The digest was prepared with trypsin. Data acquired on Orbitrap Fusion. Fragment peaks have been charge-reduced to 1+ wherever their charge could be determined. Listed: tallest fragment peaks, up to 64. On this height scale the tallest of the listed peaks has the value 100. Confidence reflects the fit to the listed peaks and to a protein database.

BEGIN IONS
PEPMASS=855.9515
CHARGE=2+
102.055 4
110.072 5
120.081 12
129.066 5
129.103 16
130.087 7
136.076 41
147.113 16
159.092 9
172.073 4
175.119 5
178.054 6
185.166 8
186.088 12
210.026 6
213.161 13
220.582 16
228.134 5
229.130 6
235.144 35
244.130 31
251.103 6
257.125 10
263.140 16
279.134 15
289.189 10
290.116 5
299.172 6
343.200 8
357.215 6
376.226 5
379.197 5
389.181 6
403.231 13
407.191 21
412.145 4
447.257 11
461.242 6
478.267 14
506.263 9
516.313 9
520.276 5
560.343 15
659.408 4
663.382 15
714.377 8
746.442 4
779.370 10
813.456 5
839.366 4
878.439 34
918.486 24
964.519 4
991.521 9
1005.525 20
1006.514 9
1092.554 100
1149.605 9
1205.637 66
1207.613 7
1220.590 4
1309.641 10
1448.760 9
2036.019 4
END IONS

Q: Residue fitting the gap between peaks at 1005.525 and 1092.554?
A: The distance between the peaks is 87.029, which fits the residue mass of serine (S), 87.032.

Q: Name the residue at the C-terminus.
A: That is lysine (K).

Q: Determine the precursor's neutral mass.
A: Taking the proton mass 1.00728 off the m/z and then multiplying by 2 gives 1709.888 Da.

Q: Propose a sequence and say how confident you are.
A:
* VYSGVLSSGDSVLNSVK (99%)

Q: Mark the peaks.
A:
- y1-H2O, 129.103
- y1-NH3, 130.087
- Y immonium, 136.076
- y1, 147.113
- internal-VL-CO, 185.166
- internal-VL, 213.161
- internal-LN, 228.134
- a2, 235.144
- internal-SGV, 244.130
- internal-YS, 251.103
- b2, 263.140
- internal-SGVL, 357.215
- a4, 379.197
- b4-H2O, 389.181
- b4, 407.191
- y4, 447.257
- a5, 478.267
- b5, 506.263
- y5, 560.343
- y6, 659.408
- y7, 746.442
- y9, 918.486
- y10, 1005.525
- y11, 1092.554
- y12, 1205.637
- y15, 1448.760

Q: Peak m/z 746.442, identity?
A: It is y7 at m/z 746.442: the last 7 residues (SVLNSVK), charge 1+.